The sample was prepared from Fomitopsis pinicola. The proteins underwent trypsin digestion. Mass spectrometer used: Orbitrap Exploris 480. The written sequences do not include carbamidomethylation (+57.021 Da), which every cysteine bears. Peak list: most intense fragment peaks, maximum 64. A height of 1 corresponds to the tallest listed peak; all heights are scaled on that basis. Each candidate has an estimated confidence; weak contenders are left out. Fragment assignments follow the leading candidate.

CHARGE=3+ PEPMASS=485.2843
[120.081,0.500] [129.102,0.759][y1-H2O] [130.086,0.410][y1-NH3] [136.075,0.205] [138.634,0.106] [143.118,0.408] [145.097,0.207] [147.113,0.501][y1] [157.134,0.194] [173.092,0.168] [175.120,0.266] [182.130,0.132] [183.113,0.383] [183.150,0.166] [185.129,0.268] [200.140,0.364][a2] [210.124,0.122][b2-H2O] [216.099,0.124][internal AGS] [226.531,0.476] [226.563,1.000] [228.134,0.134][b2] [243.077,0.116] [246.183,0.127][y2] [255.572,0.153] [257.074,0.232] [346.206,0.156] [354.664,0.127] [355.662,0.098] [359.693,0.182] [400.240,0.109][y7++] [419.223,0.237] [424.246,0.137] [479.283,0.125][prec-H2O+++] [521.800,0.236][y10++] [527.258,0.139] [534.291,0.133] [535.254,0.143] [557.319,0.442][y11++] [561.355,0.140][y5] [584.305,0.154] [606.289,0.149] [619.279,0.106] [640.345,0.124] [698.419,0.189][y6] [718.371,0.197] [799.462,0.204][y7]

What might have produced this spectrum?
QVIAGSVTHTLTVK
Estimated probability: 99%

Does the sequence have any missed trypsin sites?
Zero missed sites.

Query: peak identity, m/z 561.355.
Ion: y5. m/z: 561.355. Corresponds to the last 5 residues (TLTVK), charge 1+.